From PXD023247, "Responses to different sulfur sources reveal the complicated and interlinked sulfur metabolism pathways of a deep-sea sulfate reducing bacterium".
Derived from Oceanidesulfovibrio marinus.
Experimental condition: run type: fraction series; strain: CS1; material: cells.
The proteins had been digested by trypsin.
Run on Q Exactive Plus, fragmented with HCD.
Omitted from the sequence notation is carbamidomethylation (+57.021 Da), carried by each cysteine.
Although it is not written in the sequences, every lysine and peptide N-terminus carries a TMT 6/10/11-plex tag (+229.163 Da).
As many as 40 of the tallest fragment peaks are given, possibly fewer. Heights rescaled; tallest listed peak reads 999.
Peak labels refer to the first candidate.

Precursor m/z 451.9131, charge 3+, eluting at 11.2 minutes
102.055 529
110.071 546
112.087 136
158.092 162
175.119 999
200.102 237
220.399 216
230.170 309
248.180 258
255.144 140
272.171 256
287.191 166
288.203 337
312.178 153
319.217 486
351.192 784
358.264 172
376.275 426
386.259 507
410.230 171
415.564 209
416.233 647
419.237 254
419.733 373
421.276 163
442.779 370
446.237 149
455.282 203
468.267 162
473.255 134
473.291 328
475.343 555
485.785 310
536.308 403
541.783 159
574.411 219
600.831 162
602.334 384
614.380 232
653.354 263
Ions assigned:
175.119: y1 +R
272.171: y2 +P
653.354: y5 +LMH
351.192: b4 2+
473.255: b6 2+ +LM
541.783: b7 2+ +H
158.092: y1-NH3
255.144: y2-NH3
446.237: parent-NH3 3+
102.055: imm. E
110.071: imm. H
112.087: imm. R-NH3
230.170: tag ion
Ranking:
- AREDLMHPR (0.95)
Mods: only the fixed ones | Elemental formula: C54[13C]4H97N18[15N]O16S | Theoretical neutral mass: 1352.7186 Da | Mass error: -0.8 ppm | Bonds covered: 4 of 8 | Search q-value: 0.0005 | Protein's organism: Oceanidesulfovibrio marinus | Precursor neutral mass: 1352.717 Da | Residues whose order the peaks leave open: A1-D4, L5-M6